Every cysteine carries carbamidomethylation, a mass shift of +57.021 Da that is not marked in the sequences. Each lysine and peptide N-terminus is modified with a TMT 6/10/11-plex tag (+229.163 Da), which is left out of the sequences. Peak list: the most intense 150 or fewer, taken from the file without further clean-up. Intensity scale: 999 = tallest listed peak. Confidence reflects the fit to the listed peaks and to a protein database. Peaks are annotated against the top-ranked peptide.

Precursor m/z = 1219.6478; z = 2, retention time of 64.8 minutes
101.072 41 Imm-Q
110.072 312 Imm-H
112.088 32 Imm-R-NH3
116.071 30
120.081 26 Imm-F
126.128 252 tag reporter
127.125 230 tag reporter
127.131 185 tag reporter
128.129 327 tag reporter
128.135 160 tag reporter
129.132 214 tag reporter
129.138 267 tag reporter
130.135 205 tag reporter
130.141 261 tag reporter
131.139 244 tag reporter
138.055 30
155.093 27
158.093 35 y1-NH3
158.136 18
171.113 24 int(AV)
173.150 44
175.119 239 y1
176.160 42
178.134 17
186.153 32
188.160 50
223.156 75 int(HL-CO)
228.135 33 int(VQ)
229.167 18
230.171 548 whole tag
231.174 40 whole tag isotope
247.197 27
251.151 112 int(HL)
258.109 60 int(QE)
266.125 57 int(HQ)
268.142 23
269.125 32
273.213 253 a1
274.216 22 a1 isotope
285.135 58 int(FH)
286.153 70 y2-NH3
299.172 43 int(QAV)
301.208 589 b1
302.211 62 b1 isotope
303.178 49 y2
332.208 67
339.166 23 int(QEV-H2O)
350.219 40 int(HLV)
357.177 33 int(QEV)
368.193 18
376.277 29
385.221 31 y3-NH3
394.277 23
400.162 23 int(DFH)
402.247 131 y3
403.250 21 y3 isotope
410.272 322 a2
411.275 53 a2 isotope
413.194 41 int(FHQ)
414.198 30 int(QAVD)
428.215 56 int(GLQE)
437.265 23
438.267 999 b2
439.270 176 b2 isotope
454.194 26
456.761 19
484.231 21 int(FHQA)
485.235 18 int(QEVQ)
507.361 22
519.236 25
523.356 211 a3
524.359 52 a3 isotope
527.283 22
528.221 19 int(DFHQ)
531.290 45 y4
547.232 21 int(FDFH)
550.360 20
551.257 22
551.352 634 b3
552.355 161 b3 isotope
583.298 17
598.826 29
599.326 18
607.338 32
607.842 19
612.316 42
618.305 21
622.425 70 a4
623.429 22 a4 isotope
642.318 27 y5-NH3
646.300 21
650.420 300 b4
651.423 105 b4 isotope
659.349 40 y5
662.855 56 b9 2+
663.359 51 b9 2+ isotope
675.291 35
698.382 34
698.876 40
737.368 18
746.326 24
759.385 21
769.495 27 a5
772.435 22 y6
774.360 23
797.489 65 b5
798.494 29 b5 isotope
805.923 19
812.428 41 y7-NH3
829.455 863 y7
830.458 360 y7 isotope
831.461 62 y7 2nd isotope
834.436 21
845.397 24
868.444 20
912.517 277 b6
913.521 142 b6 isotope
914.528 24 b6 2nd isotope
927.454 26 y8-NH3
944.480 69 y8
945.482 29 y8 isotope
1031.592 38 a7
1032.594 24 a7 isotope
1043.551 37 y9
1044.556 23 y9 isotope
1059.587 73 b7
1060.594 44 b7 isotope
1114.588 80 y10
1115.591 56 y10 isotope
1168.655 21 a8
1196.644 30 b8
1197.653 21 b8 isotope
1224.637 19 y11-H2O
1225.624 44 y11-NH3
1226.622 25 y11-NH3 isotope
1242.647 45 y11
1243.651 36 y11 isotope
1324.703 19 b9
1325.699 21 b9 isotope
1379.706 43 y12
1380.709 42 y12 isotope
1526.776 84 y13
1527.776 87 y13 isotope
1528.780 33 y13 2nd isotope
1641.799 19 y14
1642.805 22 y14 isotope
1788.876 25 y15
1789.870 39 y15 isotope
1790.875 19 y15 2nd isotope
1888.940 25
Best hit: AHLVFDFHQAVDGLQEVQR
Conf.: secure
Calculated monoisotopic mass: 2437.2705 Da; Cleavages seen: 18 of 18; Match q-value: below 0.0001; Protein's organism: Mus musculus; Neutral mass: 2437.281 Da; Stretches of unproven order: none

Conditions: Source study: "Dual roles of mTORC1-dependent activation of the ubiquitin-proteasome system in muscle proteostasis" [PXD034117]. Origin (species): Mus musculus. Sample details: material: skeletal muscle. Protein digestion was performed with trypsin. These spectra were measured on Q Exactive HF.